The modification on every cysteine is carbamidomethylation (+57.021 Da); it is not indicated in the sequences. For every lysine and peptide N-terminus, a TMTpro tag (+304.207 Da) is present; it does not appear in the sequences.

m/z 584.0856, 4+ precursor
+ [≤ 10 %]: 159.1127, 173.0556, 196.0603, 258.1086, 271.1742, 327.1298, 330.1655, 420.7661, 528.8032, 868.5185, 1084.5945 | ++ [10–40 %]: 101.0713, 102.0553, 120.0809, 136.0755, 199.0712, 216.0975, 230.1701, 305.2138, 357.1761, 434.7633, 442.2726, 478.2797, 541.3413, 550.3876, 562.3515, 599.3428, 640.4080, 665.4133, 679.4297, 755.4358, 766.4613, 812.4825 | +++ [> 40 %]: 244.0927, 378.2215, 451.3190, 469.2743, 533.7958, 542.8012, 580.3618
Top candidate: HVVDLSELIQESVEK (0.99)
Mods: only the fixed ones
Chemical formula: C91[13C]14H175N21[15N]4O33
Monoisotopic mass: 2332.3135 Da
Precursor error: -0.1 ppm
Explained intensity: 69%
Backbone bonds with an ion: 12 of 14
Neutral mass: 2332.313 Da
Assigned peaks: y1 (451.3190), y2 (580.3618), y3 (679.4297), y4 (766.4613), b1 (442.2726), b2 (541.3413), b2++ (271.1742), b3 (640.4080), b4 (755.4358), b4++ (378.2215), b5 (868.5185), b5++ (434.7633), b6++ (478.2797), b7 (1084.5945), b7++ (542.8012), b8++ (599.3428), y2-H2O (562.3515), b6-H2O++ (469.2743), b7-H2O++ (533.7958), int(QE) (258.1086), int(LSE) (330.1655), immonium Q (101.0713), immonium E (102.0553), intact tag (305.2138)

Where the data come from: The sample was prepared from Arabidopsis thaliana. The digestion used trypsin. Peptides were fragmented with HCD and the spectra were recorded on Q Exactive HF.